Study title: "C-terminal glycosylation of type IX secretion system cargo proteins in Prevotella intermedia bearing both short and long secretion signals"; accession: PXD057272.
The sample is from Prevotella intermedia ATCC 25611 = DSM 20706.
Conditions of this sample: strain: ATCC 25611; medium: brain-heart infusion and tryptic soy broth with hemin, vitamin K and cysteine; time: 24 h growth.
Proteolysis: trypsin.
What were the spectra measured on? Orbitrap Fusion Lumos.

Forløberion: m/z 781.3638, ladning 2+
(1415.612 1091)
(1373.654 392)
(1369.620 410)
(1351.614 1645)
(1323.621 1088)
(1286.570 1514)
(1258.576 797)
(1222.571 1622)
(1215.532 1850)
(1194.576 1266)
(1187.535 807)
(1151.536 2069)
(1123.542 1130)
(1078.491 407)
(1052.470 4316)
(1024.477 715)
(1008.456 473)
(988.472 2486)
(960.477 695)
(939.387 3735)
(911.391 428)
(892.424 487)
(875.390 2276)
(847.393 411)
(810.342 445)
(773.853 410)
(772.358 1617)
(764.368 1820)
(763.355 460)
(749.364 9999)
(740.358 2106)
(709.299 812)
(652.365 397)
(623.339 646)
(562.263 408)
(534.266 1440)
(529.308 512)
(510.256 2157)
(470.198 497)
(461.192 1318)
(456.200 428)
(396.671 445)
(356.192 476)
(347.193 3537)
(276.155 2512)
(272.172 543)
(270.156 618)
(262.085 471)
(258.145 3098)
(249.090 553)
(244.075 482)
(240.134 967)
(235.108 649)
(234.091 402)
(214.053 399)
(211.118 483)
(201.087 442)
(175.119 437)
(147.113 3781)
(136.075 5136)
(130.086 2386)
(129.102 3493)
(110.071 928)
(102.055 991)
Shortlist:
1. (ac)-AREYM(ox)TELYAEK | possible, 50%
Precursor neutral mass: 1560.713 Da
Labelled peaks: {"y1": 147.113, "y2": 276.155, "y3": 347.193, "y4": 510.256, "y5": 623.339, "b2": 270.156, "b4": 562.263, "b5": 709.299, "b6": 810.342, "b7": 939.387, "b7 2+": 470.198, "b8": 1052.470, "b9": 1215.532, "b10": 1286.570, "b11": 1415.612, "y1-H2O": 129.102, "y1-NH3": 130.086, "y2-H2O": 258.145, "b6-H2O 2+": 396.671, "b7-CH4SO": 875.390, "b7-H2O 2+": 461.192, "b8-CH4SO": 988.472, "b9-CH4SO": 1151.536, "b10-CH4SO": 1222.571, "b11-CH4SO": 1351.614, "a4": 534.266, "a7": 911.391, "a8": 1024.477, "a9": 1187.535, "a10": 1258.576, "precursor-CH4SO 2+": 749.364, "precursor-H2O 2+": 772.358, "int(AE)": 201.087, "int(YA)": 235.108, "int(M(ox)T)": 249.090, "immonium E": 102.055, "immonium Y": 136.075}